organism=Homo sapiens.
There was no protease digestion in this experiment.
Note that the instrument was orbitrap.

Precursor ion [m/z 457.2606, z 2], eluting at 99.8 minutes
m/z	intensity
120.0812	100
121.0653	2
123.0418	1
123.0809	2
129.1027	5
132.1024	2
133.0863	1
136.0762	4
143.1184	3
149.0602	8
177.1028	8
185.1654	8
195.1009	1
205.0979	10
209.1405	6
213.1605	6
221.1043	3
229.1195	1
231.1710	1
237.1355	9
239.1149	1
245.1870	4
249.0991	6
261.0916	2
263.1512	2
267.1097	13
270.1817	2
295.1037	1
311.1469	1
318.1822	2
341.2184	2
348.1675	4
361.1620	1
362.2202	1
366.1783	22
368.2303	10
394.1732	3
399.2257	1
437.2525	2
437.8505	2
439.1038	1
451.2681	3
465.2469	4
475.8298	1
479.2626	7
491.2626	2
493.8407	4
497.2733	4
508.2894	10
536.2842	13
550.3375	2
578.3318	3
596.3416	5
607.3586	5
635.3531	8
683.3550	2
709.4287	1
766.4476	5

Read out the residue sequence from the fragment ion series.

The 2+ precursor at m/z 457.2606 corresponds to a neutral mass of 912.507 Da.

y series, C-terminal end first, starting from the mass of water plus a proton (19.018):
y1 132.1024: +113.0846 = L/I
y2 231.1710: +99.0686 = V
y3 368.2303: +137.0593 = H
y4 497.2733: +129.0430 = E
y5 596.3416: +99.0683 = V
y6 709.4287: +113.0871 = L/I
y7 766.4476: +57.0189 = G
MH+ minus the last y ion: 147.07 = F

The b series is read from the N-terminus and starts from a proton (1.007):
b2 205.0979: +204.0906 = a gap that fits F + G (order open)
b3 318.1822: +113.0843 = L/I
b 683.3550: +365.1728 = a gap, not read here
MH+ minus water minus the last b ion: 212.15 = a gap that fits L/I + V (order open)

Record: peptide FGLVEHVL, matched; mass 912.507 Da, calculated. Telling L from I takes more than these masses.

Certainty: secure, 99%
Fragment matches: y1 at 132.1024 | y2 at 231.1710 | y3 at 368.2303 | y4 at 497.2733 | y5 at 596.3416 | y6 at 709.4287 | y7 at 766.4476 | b2 at 205.0979 | b3 at 318.1822 | b6 at 683.3550 | y2-18 at 213.1605 | y4-18 at 479.2626 | y5-18 at 578.3318 | a2 at 177.1028 | internal HV-28 at 209.1405 | internal VE at 229.1195 | internal HV at 237.1355 | internal EH-28 at 239.1149 | internal EH-18 at 249.0991 | internal EH at 267.1097 | internal GLV at 270.1817 | internal VEH-18 at 348.1675 | internal VEH at 366.1783 | internal GLVE at 399.2257 | internal VEHV at 465.2469 | immonium F at 120.0812